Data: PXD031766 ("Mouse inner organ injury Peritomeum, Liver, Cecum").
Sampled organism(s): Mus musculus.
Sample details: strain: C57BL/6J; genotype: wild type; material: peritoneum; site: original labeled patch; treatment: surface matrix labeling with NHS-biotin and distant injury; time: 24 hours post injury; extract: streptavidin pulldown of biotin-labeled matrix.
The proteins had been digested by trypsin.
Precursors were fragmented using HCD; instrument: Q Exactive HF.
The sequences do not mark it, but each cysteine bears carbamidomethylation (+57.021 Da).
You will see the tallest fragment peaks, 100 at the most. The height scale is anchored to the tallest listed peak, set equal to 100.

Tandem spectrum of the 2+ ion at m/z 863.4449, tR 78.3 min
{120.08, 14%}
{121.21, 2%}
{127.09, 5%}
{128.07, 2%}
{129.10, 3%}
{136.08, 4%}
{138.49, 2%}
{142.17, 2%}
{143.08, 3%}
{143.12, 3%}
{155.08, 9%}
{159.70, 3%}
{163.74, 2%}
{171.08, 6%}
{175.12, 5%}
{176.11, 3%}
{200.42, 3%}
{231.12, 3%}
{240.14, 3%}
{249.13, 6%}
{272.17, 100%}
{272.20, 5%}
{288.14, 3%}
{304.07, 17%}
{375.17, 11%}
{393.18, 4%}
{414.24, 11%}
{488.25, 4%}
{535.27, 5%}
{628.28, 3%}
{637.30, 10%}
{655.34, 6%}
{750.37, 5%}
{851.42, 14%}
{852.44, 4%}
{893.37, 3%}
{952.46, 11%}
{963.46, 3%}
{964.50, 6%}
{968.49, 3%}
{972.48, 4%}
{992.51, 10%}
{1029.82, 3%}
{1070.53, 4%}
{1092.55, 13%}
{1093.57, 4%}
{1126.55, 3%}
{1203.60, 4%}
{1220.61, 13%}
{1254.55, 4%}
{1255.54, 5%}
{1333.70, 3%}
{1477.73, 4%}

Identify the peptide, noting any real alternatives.
FTGSIQQLTIYSDPR (secure, 99%)

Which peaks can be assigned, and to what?
272.17  y2
851.42  y7
120.08  immonium F
1092.55  y9
1220.61  y10
375.17  b4-H2O
637.30  y5
964.50  y8
249.13  b2
175.12  y1
750.37  y6
136.08  immonium Y
488.25  b5-H2O
1203.60  y10-NH3
393.18  b4
288.14  b3-H2O
231.12  b2-H2O
1333.70  y11

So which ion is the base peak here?
You are looking at y2 at m/z 272.17, which corresponds to the last 2 residues (PR), charge 1+.